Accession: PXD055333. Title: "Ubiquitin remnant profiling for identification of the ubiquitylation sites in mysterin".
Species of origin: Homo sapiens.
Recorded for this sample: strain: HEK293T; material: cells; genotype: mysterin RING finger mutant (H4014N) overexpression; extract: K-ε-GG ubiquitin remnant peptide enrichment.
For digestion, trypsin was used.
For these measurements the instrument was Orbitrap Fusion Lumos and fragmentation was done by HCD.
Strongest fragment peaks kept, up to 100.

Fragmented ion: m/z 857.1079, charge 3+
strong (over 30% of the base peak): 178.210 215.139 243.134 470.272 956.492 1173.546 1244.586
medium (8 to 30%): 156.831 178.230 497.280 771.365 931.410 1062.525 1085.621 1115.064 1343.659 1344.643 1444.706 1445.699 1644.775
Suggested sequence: EIVSQTGPISLTVAK[+114.0429]C[+57.0215]WDPTPR (confidence 90%)
Modified residues: a diglycine remnant of ubiquitin on K15 and carbamidomethylation on C16
Precursor error: +0.5 ppm
Intensity explained: 61%
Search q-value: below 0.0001
Peak labels: 470.27 [y4], 1244.59 [y9], 215.14 [a2], 243.13 [b2], 956.49 [y16++], 1173.55 [y8], 1445.70 [y11 13C], 1444.71 [y11], 931.41 [y7], 1343.66 [y10], 1062.53 [y18-NH3++]